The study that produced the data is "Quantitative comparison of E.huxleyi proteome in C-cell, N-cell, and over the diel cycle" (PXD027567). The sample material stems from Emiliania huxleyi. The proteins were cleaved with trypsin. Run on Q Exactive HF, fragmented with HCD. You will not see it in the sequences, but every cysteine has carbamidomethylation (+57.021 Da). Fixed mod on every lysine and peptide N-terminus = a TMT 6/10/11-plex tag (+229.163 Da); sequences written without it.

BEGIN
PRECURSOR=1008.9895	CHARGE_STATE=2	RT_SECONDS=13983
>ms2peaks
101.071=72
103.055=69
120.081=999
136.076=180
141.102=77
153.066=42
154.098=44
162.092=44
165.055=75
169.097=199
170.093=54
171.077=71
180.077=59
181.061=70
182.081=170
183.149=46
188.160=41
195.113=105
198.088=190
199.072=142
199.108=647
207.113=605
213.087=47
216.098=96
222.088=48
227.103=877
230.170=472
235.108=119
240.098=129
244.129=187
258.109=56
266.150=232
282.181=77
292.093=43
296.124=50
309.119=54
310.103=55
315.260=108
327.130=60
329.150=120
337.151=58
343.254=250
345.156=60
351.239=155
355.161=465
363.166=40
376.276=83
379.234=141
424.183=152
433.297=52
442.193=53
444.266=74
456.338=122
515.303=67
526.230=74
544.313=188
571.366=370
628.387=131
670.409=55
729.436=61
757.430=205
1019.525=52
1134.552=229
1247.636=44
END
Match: LLDGEFDDLPEQSFY
Chance of being right: 99%
Chemical formula: C90[13C]4H134N17[15N]O31; Theoretical neutral mass: 2015.9567 Da; Bond coverage: 10 of 14; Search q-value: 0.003; Protein: ATP synthase subunit beta, chloroplastic (atpB, Q4G3C8); Taxon: Emiliania huxleyi; Precursor neutral mass: 2015.964 Da; Termini: one end was not made by the enzyme
Fragment annotation:
* 182.081 = y1 +Y
* 329.150 = y2 +F
* 343.254 = b1 +L
* 456.338 = b2 +L
* 571.366 = b3 +D
* 628.387 = b4 +G
* 757.430 = b5 +E
* 1019.525 = b7 +FD
* 1134.552 = b8 +D
* 1247.636 = b9 +L
* 526.230 = y4-H2O
* 315.260 = a1
* 729.436 = a5
* 337.151 = int(PEQ-H2O)
* 345.156 = int(QSF-H2O)
* 355.161 = int(PEQ)
* 363.166 = int(QSF)
* 442.193 = int(PEQS)
* 101.071 = Q immonium
* 120.081 = F immonium
* 136.076 = Y immonium
* 230.170 = tag ion